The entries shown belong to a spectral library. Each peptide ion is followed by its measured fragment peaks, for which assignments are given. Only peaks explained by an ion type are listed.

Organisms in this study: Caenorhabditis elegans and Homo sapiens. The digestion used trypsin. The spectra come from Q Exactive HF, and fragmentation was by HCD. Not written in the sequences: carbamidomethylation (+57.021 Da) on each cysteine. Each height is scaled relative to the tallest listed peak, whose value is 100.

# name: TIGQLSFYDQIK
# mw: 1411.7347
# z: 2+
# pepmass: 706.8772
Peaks
mz:187.144 ab:100 (a2)
mz:120.081 ab:32 (Imm-F)
mz:215.139 ab:28 (b2)
mz:136.076 ab:23 (Imm-Y)
mz:129.102 ab:21 (y1-H2O)
mz:147.113 ab:20 (y1)
mz:900.448 ab:17 (y7)
mz:101.071 ab:15 (Imm-Q)
mz:186.087 ab:15 (int GQ)
mz:1198.612 ab:13 (y10)
mz:130.087 ab:10 (y1-NH3)
mz:1013.529 ab:10 (y8)
mz:201.124 ab:9 (int LS)
mz:503.282 ab:9 (y4)
mz:666.349 ab:8 (y5)
mz:813.415 ab:8 (y6)
mz:299.170 ab:7 (int IGQ)
mz:244.166 ab:7 (a3)
mz:197.129 ab:7 (b2-H2O)
mz:143.118 ab:7 (int IG-CO)
mz:260.197 ab:6 (y2)
mz:244.092 ab:6 (int DQ)
mz:173.129 ab:6 (int LS-CO)
mz:407.156 ab:5 (int YDQ)
mz:171.113 ab:5 (int IG)
mz:371.229 ab:4 (y3-NH3)
mz:388.255 ab:4 (y3)
mz:235.108 ab:4 (int SF)
mz:183.113 ab:4 (int LS-H2O)
Estimated confidence: 99%

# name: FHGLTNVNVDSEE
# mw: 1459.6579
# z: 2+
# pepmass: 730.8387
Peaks
mz:259.092 ab:100 (y2-H2O)
mz:769.399 ab:68 (b7)
mz:102.055 ab:61 (Imm-E)
mz:883.445 ab:60 (b8)
mz:148.061 ab:58 (y1)
mz:110.072 ab:52 (Imm-H)
mz:285.133 ab:46 (b2)
mz:670.330 ab:42 (b6)
mz:314.099 ab:39 (int DSE-H2O)
mz:120.081 ab:36 (Imm-F)
mz:130.050 ab:32 (y1-H2O)
mz:342.155 ab:30 (b3)
mz:455.240 ab:25 (b4)
mz:982.508 ab:24 (b9)
mz:1097.537 ab:18 (b10)
mz:329.146 ab:17 (int NVD)
mz:277.103 ab:17 (y2)
mz:556.283 ab:16 (b5)
mz:442.224 ab:16 (b8²⁺)
mz:332.109 ab:14 (int DSE)
mz:538.274 ab:14 (b5-H2O)
mz:866.418 ab:13 (b8-NH3)
Estimated confidence: 99%